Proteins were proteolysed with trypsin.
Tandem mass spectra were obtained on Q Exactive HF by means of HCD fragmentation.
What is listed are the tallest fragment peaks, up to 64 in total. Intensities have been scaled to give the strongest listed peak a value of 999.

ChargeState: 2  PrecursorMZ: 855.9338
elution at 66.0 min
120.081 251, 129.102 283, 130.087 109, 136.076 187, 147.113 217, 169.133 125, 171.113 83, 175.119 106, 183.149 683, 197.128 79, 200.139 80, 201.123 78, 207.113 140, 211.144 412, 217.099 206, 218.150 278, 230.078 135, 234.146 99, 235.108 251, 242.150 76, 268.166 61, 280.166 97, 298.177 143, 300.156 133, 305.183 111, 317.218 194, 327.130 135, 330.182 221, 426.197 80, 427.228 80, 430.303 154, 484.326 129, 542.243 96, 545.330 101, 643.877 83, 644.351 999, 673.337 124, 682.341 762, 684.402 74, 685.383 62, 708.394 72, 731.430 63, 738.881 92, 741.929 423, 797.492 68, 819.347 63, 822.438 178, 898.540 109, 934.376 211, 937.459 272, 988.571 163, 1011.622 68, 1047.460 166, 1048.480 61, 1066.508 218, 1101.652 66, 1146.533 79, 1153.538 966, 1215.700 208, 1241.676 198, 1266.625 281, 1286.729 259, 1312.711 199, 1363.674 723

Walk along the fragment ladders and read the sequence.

The precursor ion (m/z 855.9338, charge 2+) has a neutral mass of 1709.853 Da.

y ladder from the C-terminus, baseline water + proton = 19.018:
y1 147.113: +128.095 = K
y2 218.150: +71.037 = A
y3 317.218: +99.068 = V
y4 430.303: +113.085 = L/I
y5 545.330: +115.027 = D
y6 708.394: +163.064 = Y
y7 822.438: +114.044 = N
y8 937.459: +115.021 = D
y9 1066.508: +129.049 = E
y10 1153.538: +87.030 = S
y11 1266.625: +113.087 = L/I
y12 1363.674: +97.049 = P
Gap between the last y ion and the whole peptide (MH+): 347.19 = a gap (residues unknown)

These steps get as far as [347.19 Da]PLSEDNYDLVAK, leaving the gaps open. Leu and Ile weigh the same, so both are written L.

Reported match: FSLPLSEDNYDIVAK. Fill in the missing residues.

- FSL: calculated 347.185, observed 347.19
The peptide's calculated mass is 1709.851 Da.

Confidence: 0.99
Peak labels: 120.081 F immonium; 129.102 y1-H2O; 130.087 y1-NH3; 136.076 Y immonium; 147.113 y1; 171.113 int. VA; 183.149 int. LP-CO; 200.139 y2-H2O; 201.123 y2-NH3; 207.113 a2; 211.144 int. LP; 217.099 b2-H2O; 218.150 y2; 230.078 int. DN; 235.108 b2; 280.166 int. SLP-H2O; 298.177 int. SLP; 317.218 y3; 330.182 b3-H2O; 430.303 y4; 542.243 int. PLSED; 545.330 y5; 673.337 y12-H2O(2+); 682.341 y12(2+); 708.394 y6; 738.881 y13(2+); 822.438 y7; 937.459 y8; 1066.508 y9; 1153.538 y10; 1266.625 y11; 1363.674 y12